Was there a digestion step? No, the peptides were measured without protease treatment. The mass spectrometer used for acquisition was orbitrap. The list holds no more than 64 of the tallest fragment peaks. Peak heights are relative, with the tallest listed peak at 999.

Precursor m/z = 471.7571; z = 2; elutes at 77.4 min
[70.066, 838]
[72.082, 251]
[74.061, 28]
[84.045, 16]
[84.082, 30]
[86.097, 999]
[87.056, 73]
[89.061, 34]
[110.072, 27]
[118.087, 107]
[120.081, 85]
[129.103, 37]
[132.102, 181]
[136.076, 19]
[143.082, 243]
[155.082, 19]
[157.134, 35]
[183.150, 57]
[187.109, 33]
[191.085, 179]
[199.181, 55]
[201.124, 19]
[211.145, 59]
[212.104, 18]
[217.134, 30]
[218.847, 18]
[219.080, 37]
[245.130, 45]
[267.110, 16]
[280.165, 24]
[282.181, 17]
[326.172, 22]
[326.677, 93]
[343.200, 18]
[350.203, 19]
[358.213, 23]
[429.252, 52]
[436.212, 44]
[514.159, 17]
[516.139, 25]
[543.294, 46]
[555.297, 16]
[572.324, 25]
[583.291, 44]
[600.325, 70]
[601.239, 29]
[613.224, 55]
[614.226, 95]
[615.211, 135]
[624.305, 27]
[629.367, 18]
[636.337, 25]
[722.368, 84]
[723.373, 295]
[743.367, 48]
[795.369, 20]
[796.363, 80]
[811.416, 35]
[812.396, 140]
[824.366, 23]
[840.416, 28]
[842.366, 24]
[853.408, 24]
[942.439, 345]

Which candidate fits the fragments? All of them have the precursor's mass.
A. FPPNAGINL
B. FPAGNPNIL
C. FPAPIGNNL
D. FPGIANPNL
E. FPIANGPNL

Option E: FPIANGPNL. Matched b and y ions stand at 3 for A, 3 for B, 3 for C, 5 for D and 8 for E.

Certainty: firm
Assigned peaks:
* 132.102 = y1 +L
* 343.200 = y3 +PN
* 245.130 = b2 +FP
* 358.213 = b3 +I
* 429.252 = b4 +A
* 543.294 = b5 +N
* 600.325 = b6 +G
* 811.416 = b8 +PN
* 326.172 = y3-NH3
* 583.291 = b6-NH3
* 217.134 = a2
* 572.324 = a6
* 155.082 = int GP
* 183.150 = int PI-CO
* 211.145 = int PI
* 212.104 = int PN
* 282.181 = int PIA
* 70.066 = imm. P
* 86.097 = imm. L/I
* 87.056 = imm. N
* 120.081 = imm. F